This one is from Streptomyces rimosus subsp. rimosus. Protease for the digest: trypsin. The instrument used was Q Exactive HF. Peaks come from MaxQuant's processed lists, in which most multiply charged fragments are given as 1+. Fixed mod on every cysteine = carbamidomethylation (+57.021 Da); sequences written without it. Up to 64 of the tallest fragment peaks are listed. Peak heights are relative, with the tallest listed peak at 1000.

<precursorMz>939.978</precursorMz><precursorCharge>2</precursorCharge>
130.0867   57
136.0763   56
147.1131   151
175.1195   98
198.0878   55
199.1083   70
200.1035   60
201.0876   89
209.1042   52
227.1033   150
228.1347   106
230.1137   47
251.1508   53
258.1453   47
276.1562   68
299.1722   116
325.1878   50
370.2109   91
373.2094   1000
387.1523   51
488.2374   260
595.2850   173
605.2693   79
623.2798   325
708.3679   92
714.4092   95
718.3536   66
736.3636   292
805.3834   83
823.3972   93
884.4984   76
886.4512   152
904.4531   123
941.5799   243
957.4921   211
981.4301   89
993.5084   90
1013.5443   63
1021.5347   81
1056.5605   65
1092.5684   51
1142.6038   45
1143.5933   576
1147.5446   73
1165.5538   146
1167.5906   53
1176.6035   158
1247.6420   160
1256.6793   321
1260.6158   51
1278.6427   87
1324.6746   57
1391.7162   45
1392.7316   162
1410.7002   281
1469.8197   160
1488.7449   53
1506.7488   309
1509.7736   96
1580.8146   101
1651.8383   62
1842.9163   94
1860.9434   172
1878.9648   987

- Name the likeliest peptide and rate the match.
  EAVDAHLSVAGDLIDPEK (confident, 99%)

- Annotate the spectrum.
  147.1131 [y1], 276.1562 [y2], 373.2094 [y3], 488.2374 [y4], 714.4092 [y6], 886.4512 [y8], 957.4921 [y9], 1056.5605 [y10], 1143.5933 [y11], 1256.6793 [y12], 201.0876 [b2], 623.2798 [b6], 736.3636 [b7], 823.3972 [b8], 993.5084 [b10], 1165.5538 [b12], 1278.6427 [b13], 1391.7162 [b14], 1506.7488 [b15], 130.0867 [y1-NH3], 258.1453 [y2-H2O], 605.2693 [b6-H2O], 718.3536 [b7-H2O], 805.3834 [b8-H2O], 904.4531 [b9-H2O], 1147.5446 [b12-H2O], 1260.6158 [b13-H2O], 1488.7449 [b15-H2O], 595.2850 [a6], 708.3679 [a7], 199.1083 [internal PE-CO], 209.1042 [internal AH], 227.1033 [internal PE], 228.1347 [internal VAG], 251.1508 [internal HL]

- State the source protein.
  Acyl-CoA dehydrogenase (mmgC9, A0ABY3YX44), residues 436 to 453.

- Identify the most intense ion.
  The ion y3 gives the peak at m/z 373.2094; it corresponds to the last 3 residues (PEK), charge 1+.